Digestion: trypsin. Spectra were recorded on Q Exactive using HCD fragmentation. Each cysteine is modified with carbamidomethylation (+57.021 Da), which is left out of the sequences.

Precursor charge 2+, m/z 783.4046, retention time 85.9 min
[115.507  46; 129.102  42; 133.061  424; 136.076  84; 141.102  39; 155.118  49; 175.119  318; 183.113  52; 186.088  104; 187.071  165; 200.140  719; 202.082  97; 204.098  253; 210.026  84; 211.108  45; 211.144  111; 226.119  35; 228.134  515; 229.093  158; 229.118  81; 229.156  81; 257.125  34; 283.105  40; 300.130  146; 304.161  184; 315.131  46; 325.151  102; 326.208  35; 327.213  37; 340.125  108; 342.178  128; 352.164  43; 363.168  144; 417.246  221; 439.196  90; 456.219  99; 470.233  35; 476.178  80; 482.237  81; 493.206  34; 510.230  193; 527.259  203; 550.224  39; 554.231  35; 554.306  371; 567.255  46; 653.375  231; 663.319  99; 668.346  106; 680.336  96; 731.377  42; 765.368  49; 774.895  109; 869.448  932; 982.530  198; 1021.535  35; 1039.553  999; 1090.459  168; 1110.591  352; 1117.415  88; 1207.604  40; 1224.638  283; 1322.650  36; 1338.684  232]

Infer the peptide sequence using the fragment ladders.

Taking the precursor at m/z 783.4046 with its charge of 2+, we get a neutral mass of 1564.795 Da.

y ladder (C-terminus first), start = water + proton (19.018):
y1 175.119: +156.101 = R
y2 304.161: +129.042 = E
y3 417.246: +113.085 = L/I
y4 554.306: +137.060 = H
y5 653.375: +99.069 = V
y7 869.448: +216.073 = possibly D + T, or E + S
y8 982.530: +113.082 = L/I
y9 1039.553: +57.023 = G
y10 1110.591: +71.038 = A
y11 1224.638: +114.047 = N
y12 1338.684: +114.046 = N
Mass difference, last y ion to MH+: 227.12 = possibly L/I + N, or Q + V

Reading from the N-terminal end, the b series starts at a proton (1.007):
b2 228.134: +227.127 = possibly A + R, or L/I + N, or Q + V
b3 342.178: +114.044 = N
b4 456.219: +114.041 = N
b5 527.259: +71.040 = A

Combined: <gap 227.127>NNAGL<gap 216.073>VHLER. These steps give only the mass of each gap. L stands for leucine or isoleucine, which have the same mass.

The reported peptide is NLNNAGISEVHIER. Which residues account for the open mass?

NL accounts for the 227.127 gap (calc. 227.127).
SE accounts for the 216.073 gap (calc. 216.075).
Calculated mass 1564.796 Da; observed 1564.795 Da.

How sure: 0.99
Peak assignments: {"y1": 175.119, "y2": 304.161, "y3": 417.246, "y4": 554.306, "y5": 653.375, "y7": 869.448, "y8": 982.530, "y9": 1039.553, "y10": 1110.591, "y11": 1224.638, "y12": 1338.684, "b2": 228.134, "b3": 342.178, "b4": 456.219, "b5": 527.259, "y9-H2O": 1021.535, "y11-NH3": 1207.604, "b2-NH3": 211.108, "b3-NH3": 325.151, "b4-NH3": 439.196, "b5-NH3": 510.230, "b6-NH3": 567.255, "b7-NH3": 680.336, "a2": 200.140, "precursor-NH3 2+": 774.895, "internal NA": 186.088, "internal NN": 229.093, "internal EV": 229.118, "internal NNA": 300.130}